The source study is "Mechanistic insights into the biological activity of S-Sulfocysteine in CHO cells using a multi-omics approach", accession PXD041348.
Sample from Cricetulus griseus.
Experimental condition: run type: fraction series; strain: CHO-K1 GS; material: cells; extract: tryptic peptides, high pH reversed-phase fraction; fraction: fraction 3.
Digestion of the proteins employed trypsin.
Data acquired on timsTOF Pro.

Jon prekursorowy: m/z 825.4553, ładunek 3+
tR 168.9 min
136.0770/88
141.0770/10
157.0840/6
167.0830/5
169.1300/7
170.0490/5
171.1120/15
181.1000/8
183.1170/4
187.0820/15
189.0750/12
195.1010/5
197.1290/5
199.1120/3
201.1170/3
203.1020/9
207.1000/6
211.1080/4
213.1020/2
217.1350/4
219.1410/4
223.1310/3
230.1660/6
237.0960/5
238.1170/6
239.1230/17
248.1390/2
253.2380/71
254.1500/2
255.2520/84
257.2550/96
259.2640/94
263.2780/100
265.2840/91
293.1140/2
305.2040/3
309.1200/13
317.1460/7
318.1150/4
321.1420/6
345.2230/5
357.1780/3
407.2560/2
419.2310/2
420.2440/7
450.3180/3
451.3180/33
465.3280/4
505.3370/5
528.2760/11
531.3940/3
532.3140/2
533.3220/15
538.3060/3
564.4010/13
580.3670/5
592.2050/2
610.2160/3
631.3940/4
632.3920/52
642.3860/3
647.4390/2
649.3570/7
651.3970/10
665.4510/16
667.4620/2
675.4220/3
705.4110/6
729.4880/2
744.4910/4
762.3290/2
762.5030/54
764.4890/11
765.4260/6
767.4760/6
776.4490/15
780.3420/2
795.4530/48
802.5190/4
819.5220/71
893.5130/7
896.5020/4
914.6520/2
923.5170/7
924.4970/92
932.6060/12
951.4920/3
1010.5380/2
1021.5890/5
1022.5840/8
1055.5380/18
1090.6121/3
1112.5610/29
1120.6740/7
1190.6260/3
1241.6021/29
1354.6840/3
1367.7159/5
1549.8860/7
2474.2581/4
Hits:
* (+304.21)-DIVYEMGELGMLGPTIK(+304.21) 0.99
Bonds covered: 15 of 16
Observed mass: 2473.344 Da
Order not shown by the fragments: G10-M11
Annotated peaks: 136.0770 [imm(Y)], 357.1780 [internal GELG], 420.2440 [b1], 451.3180 [y1], 533.3220 [b2], 564.4010 [y2], 632.3920 [b3], 647.4390 [y3-H2O], 665.4510 [y3], 744.4910 [y4-H2O], 762.5030 [y4], 795.4530 [b4], 819.5220 [y5], 896.5020 [a5], 924.4970 [b5], 932.6060 [y6], 1055.5380 [b6], 1112.5610 [b7], 1120.6740 [y8], 1241.6021 [b8], 1354.6840 [b9]
Probably mixed in: (+304.21)-ITGEAFVQFASQELAEK(+304.21) [z=3] - 651.3970 [y3], 705.4110 [b4], 776.4490 [b5], 923.5170 [b6], 1021.5890 [y6], 1022.5840 [b7]